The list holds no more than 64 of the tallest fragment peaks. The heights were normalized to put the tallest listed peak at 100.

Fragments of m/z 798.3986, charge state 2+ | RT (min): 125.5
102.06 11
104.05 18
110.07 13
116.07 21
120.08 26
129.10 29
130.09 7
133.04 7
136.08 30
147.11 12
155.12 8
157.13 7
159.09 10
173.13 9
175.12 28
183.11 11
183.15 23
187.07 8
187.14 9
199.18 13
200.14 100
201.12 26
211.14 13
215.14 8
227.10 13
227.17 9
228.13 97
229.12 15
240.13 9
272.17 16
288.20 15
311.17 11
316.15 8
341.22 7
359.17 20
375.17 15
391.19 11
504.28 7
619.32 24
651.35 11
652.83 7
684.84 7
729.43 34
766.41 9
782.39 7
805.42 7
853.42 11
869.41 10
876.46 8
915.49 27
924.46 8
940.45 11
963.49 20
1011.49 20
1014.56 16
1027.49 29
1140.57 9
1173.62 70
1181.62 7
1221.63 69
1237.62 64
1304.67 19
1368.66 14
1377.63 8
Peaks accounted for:
175.12	y1 +R
391.19	y3 +SE
504.28	y4 +L
651.35	y5 +F
869.41	y7 +AM[Oxidation]
940.45	y8 +A
1027.49	y9 +S
1140.57	y10 +L
1237.62	y11 +P
619.32	y11^2+
1368.66	y12 +M
684.84	y12^2+
228.13	b2 +NI
359.17	b3 +M
805.42	y7-CH4SO
876.46	y8-CH4SO
963.49	y9-CH4SO
1173.62	y11-CH4SO
1304.67	y12-CH4SO
652.83	y12-CH4SO^2+
200.14	a2
766.41	parent-CH4SO^2+
102.06	E immonium
104.05	M immonium
120.08	F immonium
Leading candidate: NIMPLSAAM[Oxidation]FLSER
Conf.: 98%
PTMs: oxidation on M9 | Elemental formula: C69H114N18O21S2 | Monoisotopic mass: 1594.7847 Da | Precursor error: -1.3 ppm | Protein match: Ryanodine receptor 1 (Ryr1, E9PZQ0) | Residues: 1572-1585 | Protein's organism: Mus musculus | Measured neutral mass: 1594.783 Da

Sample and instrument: Taxon: Mus musculus. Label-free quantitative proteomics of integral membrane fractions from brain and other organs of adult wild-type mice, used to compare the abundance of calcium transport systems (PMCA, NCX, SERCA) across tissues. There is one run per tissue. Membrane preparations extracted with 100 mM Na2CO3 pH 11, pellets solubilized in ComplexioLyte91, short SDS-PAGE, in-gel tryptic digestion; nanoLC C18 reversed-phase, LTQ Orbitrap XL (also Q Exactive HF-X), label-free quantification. Digestion: trypsin.